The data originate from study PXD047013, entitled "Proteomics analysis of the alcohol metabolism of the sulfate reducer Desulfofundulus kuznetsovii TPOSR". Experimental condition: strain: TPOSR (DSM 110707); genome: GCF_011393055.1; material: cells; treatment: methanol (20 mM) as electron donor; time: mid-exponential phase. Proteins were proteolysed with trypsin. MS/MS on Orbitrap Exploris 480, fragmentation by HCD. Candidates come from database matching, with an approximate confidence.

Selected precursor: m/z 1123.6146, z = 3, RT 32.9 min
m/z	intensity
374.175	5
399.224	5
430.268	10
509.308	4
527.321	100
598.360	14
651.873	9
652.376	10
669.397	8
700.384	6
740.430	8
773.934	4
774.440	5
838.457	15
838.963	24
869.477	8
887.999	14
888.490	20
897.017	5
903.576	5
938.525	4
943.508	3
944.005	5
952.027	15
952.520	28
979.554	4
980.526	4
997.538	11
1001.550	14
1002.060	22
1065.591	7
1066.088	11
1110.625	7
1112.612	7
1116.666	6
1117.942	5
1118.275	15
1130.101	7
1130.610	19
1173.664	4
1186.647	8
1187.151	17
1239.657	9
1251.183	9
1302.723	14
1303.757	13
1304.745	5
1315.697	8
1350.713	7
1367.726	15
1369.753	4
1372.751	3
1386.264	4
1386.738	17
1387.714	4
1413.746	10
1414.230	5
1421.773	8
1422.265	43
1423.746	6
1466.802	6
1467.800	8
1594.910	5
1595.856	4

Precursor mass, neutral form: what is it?
The m/z less the proton mass (1.00728), all multiplied by 3, is 3367.822 Da.

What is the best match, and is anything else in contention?
MRKFKVLVNGEPFEVQVQEIQEAAAPPSVK (99%)

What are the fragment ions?
430.268  y4
527.321  y5 +P
598.360  y6 +A
669.397  y7 +A
740.430  y8 +A
869.477  y9 +E
997.538  y10 +Q
1110.625  y11 +I
1239.657  y12 +E
1367.726  y13 +Q
1466.802  y14 +V
903.576  b7
1116.666  b9 +VN
1302.723  b11 +GE
651.873  b11++
700.384  b12++ +P
773.934  b13++ +F
838.457  b14++ +E
887.999  b15++ +V
952.027  b16++ +Q
1001.550  b17++ +V
1065.591  b18++ +Q
1130.101  b19++ +E
1186.647  b20++ +I
1350.713  b23++ +QEA
1386.264  b24++ +A
1421.773  b25++ +A
509.308  y5-H2O
652.376  y7-NH3
980.526  y10-NH3
838.963  y16-NH3++
399.224  b3-NH3
943.508  b16-NH3++
1117.942  precursor-NH3+++
374.175  internal EPF
774.440  b13++ M+1
944.005  b16-NH3++ M+1
1002.060  b17++ M+1
1066.088  b18++ M+1
1118.275  precursor-NH3+++ M+1
1130.610  b19++ M+1
1187.151  b20++ M+1
1467.800  y14 M+1

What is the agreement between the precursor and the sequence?
That is an error of +7.6 ppm, since the calculated m/z is 1123.6060.

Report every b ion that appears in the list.
b7, b9, b11, b12, b13, b14, b15, b16, b17, b18, b19, b20, b23, b24 and b25.

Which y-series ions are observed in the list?
y4, y5, y6, y7, y8, y9, y10, y11, y12, y13 and y14.

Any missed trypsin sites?
Total missed: 3 (after R2, K3 and K5).